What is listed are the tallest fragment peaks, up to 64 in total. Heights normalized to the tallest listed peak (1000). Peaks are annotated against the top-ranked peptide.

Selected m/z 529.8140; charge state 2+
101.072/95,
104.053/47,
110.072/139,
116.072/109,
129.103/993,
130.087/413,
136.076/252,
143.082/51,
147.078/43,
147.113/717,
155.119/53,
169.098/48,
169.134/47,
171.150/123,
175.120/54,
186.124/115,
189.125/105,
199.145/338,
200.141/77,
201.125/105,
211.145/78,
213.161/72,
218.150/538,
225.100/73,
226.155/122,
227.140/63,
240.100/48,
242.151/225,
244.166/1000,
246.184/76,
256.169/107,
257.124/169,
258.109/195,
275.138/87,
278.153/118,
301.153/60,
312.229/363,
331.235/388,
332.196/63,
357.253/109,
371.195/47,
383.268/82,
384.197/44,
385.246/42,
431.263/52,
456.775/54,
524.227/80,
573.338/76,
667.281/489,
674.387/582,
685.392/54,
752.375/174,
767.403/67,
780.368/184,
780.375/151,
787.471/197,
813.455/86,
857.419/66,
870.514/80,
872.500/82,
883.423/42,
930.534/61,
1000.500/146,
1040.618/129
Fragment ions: y(1) at 147.113, y(5) at 674.387, y(6) at 787.471, y(7) at 930.534, b(3) at 385.246, y(1)-H2O at 129.103, y(1)-NH3 at 130.087, a(2) at 244.166, a(3) at 357.253
Best candidate: KE(+14.02)LERLEK
Probability correct: 90%
PTMs: methylation on E2 | Theoretical neutral mass: 1057.6132 Da | Precursor error: +0.3 ppm | Bonds covered: 4 of 7 | From protein: Small ribosomal subunit protein uS2 (rpsB, P21464) | Protein positions: 139-146 | Measured neutral mass: 1057.613 Da | Order taken from the database: E4-E7

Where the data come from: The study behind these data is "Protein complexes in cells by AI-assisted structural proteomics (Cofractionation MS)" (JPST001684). Sample species: Bacillus subtilis subsp. subtilis str. 168. Digestion was done with trypsin. The measurements were made on Q Exactive.